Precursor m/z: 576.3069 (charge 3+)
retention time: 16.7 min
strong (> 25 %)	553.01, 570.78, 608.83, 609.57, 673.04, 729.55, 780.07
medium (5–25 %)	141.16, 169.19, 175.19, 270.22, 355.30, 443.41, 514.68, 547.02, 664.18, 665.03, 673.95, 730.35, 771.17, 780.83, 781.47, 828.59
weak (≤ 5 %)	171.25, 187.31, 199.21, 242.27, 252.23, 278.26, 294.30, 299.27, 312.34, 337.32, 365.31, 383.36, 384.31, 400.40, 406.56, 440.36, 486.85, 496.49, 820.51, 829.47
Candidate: APTIQPQHSHEAVRR (prob. 99%)
Modified residues: none
Chemical formula: C73H119N27O22
Theoretical neutral mass: 1725.9023 Da
Share of listed intensity explained: 75%
Bond coverage: 7 of 14
Neutral mass: 1725.899 Da
Order not fixed by the main ion series: P6-Q7, H8-R14
Marked peaks:
y1: 175.19
y8++: 496.49
y10++: 608.83
y11++: 673.04
y12++: 729.55
y12+++: 486.85
y13++: 780.07
y14++: 828.59
y14+++: 553.01
b2: 169.19
b3: 270.22
b4: 383.36
y11-H2O++: 664.18
y13-H2O++: 771.17
b3-H2O: 252.23
b4-H2O: 365.31
a2: 141.16
a4: 355.30
y13-H2O+++ or y13-NH3+++: 514.68
y14-H2O+++ or y14-NH3+++: 547.02
prec-H2O+++: 570.78

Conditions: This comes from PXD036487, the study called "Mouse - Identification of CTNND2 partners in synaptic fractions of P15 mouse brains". The sample originates from Mus musculus. Experimental condition: strain: Swiss; material: brain synaptic membrane fraction; time: postnatal day 15. The proteins had been digested by trypsin. The measurements used Orbitrap Fusion as the mass spectrometer and HCD for fragmentation. Fragment masses are of low resolution, good to about 0.5 m/z.